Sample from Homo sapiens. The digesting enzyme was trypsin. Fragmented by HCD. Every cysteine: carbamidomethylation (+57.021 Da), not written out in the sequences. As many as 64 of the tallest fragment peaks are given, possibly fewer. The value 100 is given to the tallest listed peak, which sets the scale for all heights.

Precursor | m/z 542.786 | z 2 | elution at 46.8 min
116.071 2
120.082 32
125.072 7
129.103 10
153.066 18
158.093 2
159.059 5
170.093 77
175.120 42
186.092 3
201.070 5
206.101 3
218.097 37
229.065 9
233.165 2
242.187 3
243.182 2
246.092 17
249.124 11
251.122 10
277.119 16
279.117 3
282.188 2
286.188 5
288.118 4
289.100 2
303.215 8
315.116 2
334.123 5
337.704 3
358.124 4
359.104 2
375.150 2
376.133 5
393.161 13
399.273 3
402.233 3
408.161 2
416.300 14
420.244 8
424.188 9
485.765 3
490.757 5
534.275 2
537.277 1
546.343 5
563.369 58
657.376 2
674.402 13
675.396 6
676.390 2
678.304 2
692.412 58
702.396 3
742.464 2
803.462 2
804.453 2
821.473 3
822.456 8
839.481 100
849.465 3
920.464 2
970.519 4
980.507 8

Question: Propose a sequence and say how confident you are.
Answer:
  NMFEFLKR | almost certain

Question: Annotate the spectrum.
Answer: {"175.120": "y1 +R", "303.215": "y2 +K", "416.300": "y3 +L", "563.369": "y4 +F", "282.188": "y4 2+", "692.412": "y5 +E", "839.481": "y6 +F", "420.244": "y6 2+", "970.519": "y7 +M", "485.765": "y7 2+", "246.092": "b2 +NM", "393.161": "b3 +F", "158.093": "y1-NH3", "286.188": "y2-NH3", "399.273": "y3-NH3", "546.343": "y4-NH3", "674.402": "y5-H2O", "337.704": "y5-H2O 2+", "821.473": "y6-H2O", "822.456": "y6-NH3", "229.065": "b2-NH3", "375.150": "b3-H2O", "376.133": "b3-NH3", "218.097": "a2", "534.275": "precursor-NH3 2+", "242.187": "internal LK", "249.124": "internal FE-CO", "251.122": "internal MF-CO", "277.119": "internal FE", "279.117": "internal MF", "408.161": "internal MFE", "424.188": "internal FEF", "537.277": "internal FEFL", "120.082": "F immonium"}